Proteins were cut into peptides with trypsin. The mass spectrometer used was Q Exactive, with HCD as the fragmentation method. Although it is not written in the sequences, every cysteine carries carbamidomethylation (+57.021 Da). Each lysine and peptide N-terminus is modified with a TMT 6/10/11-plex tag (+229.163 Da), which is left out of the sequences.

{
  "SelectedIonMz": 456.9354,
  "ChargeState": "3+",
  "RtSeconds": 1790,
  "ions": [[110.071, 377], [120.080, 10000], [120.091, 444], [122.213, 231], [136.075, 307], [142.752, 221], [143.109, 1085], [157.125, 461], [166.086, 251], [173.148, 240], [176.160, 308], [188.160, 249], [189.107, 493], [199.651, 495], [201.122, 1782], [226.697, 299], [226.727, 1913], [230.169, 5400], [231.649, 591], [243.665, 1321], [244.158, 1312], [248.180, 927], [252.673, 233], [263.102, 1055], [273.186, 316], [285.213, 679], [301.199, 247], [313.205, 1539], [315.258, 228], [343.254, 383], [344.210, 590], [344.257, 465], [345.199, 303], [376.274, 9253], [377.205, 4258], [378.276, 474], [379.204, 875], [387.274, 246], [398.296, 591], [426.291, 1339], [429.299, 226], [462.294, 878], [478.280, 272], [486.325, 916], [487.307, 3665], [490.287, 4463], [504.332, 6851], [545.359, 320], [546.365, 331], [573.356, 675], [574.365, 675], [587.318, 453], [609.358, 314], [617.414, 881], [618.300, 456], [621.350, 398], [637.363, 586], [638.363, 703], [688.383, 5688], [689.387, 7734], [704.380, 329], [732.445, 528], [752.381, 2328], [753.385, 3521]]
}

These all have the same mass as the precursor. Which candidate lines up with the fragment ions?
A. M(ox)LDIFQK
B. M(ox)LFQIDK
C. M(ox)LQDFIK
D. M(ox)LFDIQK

D

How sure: confident, 99%
Peak identities: {"Imm-F": 120.080, "whole tag": 230.169, "y2-NH3++": 244.158, "y2++": 252.673, "internal-FD": 263.102, "y1": 376.274, "b1": 377.205, "b2-CH4SO": 426.291, "a2": 462.294, "y2-H2O": 486.325, "y2-NH3": 487.307, "b2": 490.287, "y2": 504.332, "b3-CH4SO": 573.356, "a3": 609.358, "y3": 617.414, "b3": 637.363, "b4-CH4SO": 688.383, "y4": 732.445, "b4": 752.381}